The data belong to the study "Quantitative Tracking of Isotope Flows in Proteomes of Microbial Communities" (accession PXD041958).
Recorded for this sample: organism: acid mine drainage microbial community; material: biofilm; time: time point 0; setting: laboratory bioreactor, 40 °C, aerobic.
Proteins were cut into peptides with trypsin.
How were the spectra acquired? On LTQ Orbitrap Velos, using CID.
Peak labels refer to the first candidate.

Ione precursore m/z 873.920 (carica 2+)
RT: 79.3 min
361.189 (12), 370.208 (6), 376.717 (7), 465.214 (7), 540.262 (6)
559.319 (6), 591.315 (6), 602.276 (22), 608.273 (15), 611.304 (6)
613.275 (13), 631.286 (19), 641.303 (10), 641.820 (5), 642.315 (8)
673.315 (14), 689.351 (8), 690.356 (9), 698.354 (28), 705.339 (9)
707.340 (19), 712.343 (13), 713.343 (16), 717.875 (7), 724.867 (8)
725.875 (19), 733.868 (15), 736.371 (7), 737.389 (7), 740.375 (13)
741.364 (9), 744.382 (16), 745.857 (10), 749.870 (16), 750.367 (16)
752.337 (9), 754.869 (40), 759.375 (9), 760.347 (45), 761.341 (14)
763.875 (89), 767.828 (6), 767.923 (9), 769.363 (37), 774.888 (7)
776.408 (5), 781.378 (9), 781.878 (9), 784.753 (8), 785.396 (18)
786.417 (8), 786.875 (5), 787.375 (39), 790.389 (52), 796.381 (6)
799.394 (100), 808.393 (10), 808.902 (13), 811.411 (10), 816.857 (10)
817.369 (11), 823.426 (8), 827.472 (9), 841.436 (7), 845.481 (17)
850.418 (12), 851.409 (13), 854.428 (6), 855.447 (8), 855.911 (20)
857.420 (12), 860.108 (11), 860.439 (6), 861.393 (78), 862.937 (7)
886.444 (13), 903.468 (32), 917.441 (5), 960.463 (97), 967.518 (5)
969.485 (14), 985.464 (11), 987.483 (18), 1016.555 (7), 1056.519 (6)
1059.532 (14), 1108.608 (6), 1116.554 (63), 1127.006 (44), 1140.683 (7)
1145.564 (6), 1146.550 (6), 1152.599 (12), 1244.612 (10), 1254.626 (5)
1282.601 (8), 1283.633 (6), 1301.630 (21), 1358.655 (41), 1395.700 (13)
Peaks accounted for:
m/z 799.39: b17++
m/z 960.46: y9+
m/z 763.88: b16++
m/z 861.39: y8+
m/z 1116.55: y11+
m/z 790.39: b17-H2O++
m/z 760.35: y7+
m/z 1358.66: y14+
m/z 754.87: b16-H2O++
m/z 787.38: b9+
m/z 769.36: b9-H2O+
m/z 698.35: b15++
m/z 602.28: y5+
m/z 1301.63: y13+
m/z 631.29: b7+
m/z 987.48: b11+
m/z 673.32: y6+
m/z 969.49: b11-H2O+
m/z 1059.53: y10+
m/z 1395.70: b15+
m/z 886.44: b10+
m/z 808.90: y17++ isotope
m/z 613.28: b7-H2O+
m/z 808.39: y17++
m/z 1244.61: y12+
m/z 642.32: y13-H2O++
m/z 689.35: b15-H2O++
m/z 736.37: y15++
m/z 1145.56: b13+
m/z 1056.52: b12-H2O+
m/z 1283.63: y13-H2O+
Interpretation: MSGLGGQGVVTSAHLMAM
Match confidence: moderate, 70%
Other possibilities: MSGLGGQGVVTSAHIMAM [very low, 25%]